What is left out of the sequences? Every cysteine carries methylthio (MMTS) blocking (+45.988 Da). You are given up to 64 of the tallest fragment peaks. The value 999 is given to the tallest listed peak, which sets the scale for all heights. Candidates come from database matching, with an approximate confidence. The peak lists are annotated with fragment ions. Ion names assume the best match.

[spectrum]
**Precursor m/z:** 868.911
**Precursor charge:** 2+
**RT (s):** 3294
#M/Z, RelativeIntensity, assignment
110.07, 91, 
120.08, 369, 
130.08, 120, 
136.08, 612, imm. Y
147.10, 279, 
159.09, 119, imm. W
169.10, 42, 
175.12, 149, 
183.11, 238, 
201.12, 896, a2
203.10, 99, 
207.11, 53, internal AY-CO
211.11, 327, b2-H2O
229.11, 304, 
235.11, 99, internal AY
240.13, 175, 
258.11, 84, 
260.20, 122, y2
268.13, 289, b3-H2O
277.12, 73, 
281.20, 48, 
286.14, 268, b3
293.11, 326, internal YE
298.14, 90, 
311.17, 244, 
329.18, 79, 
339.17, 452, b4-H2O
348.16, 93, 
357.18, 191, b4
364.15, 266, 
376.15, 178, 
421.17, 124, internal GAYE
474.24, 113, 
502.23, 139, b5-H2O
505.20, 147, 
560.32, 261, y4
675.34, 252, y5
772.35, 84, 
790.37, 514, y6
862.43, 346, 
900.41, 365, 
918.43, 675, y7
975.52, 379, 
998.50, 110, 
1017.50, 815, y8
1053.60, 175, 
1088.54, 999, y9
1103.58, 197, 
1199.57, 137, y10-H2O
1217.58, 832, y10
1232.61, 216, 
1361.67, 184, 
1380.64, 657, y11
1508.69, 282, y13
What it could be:
1. EVGAYEAVQDDNWLK: almost certain
Formula: C77H113N19O27
Calculated monoisotopic mass: 1735.8053 Da
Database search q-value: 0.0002

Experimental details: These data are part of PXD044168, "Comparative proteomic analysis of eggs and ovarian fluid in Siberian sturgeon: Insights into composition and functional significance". Sample organism: Acipenser baerii. The digestion used trypsin. The spectra were recorded on Orbitrap Exploris 480.